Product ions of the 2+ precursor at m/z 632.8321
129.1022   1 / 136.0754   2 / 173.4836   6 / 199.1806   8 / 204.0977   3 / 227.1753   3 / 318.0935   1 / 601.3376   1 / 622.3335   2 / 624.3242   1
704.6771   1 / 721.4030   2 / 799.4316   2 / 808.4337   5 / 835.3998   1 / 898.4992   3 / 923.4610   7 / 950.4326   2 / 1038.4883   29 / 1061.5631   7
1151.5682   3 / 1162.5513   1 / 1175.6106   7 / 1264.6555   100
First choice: LLDDSVRVYNA
Assignment confidence: 99%
Molecular formula: C55H89N15O19 | Calculated monoisotopic mass: 1263.6459 Da | Precursor error: +2.9 ppm | Share of listed intensity explained: 93% | Bonds covered: 10 of 10 | From protein: Aladin (AAAS, Q9NRG9) | Protein positions: 170-180 | Observed mass: 1263.650 Da
Annotation: {"y2": 204.0977, "y5": 622.3335, "y6": 721.4030, "y7": 808.4337, "y8": 923.4610, "y9": 1038.4883, "y10": 1151.5682, "b2": 227.1753, "b7": 799.4316, "b8": 898.4992, "b9": 1061.5631, "b10": 1175.6106, "a2": 199.1806, "precursor-NH3(2+)": 624.3242, "precursor": 1264.6555, "DDS internal": 318.0935, "Imm-Y": 136.0754}

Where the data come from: Sampled organism(s): Homo sapiens. Digestion enzyme: none used. These spectra were measured on Orbitrap Fusion.